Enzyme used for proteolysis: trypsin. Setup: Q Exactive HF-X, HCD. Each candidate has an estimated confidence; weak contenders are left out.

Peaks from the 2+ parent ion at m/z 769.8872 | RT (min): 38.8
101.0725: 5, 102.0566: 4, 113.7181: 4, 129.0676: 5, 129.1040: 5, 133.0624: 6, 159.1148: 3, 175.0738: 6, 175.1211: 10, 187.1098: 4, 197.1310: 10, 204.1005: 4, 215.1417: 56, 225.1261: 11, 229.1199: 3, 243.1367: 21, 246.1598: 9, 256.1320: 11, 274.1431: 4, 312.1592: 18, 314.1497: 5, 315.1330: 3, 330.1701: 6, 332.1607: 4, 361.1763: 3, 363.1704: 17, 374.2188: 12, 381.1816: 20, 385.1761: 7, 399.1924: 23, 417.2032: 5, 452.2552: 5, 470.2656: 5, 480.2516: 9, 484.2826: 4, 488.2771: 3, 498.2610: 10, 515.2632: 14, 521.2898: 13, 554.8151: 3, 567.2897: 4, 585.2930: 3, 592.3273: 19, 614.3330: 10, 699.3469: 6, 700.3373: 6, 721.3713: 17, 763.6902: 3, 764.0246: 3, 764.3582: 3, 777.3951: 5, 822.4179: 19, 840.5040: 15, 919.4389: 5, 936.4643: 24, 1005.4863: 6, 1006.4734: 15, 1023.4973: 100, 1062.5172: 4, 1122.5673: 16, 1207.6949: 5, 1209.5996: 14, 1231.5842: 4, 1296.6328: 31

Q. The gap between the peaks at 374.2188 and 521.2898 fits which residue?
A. The match is phenylalanine (F): gap 147.0710, residue mass 147.0684.

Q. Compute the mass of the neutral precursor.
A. By the relation M = (m/z − 1.00728) × 2, M is 1537.760 Da.

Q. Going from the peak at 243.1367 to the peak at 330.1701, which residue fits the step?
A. Spacing 87.0334 -> serine (S), residue mass 87.0320.

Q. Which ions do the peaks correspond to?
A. 101.07 -> immonium Q; 102.06 -> a(1)+; 159.11 -> int(SV-CO); 175.07 -> int(SS); 175.12 -> y(1)+; 187.11 -> int(SV); 215.14 -> a(2)+; 225.13 -> b(2)-H2O+; 243.14 -> b(2)+; 246.16 -> y(2)+; 256.13 -> int(SSV-H2O); 274.14 -> int(SSV); 312.16 -> b(3)-H2O+; 330.17 -> b(3)+; 361.18 -> int(SSVS); 374.22 -> y(3)+; 399.19 -> b(4)-H2O+; 417.20 -> b(4)+; 498.26 -> b(5)-H2O+; 521.29 -> y(4)+; 585.29 -> b(6)-H2O+; 592.33 -> y(5)+; 721.37 -> y(6)+; 822.42 -> y(7)+; 919.44 -> y(8)-NH3+; 936.46 -> y(8)+; 1005.49 -> y(9)-H2O+; 1006.47 -> y(9)-NH3+; 1023.50 -> y(9)+; 1122.57 -> y(10)+; 1209.60 -> y(11)+; 1296.63 -> y(12)+

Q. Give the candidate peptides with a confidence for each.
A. EISSVSNTEAFQAR (0.99)

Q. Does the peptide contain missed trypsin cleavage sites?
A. Zero.

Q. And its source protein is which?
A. Serine--tRNA ligase (serS, A0AB35FZY3, Leuconostoc gelidum), residues 357 to 370 (other genes whose proteins hold it: 1).

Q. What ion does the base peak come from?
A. Peak m/z 1023.4973 -> y(9)+: the last 9 residues (SNTEAFQAR), charge 1+.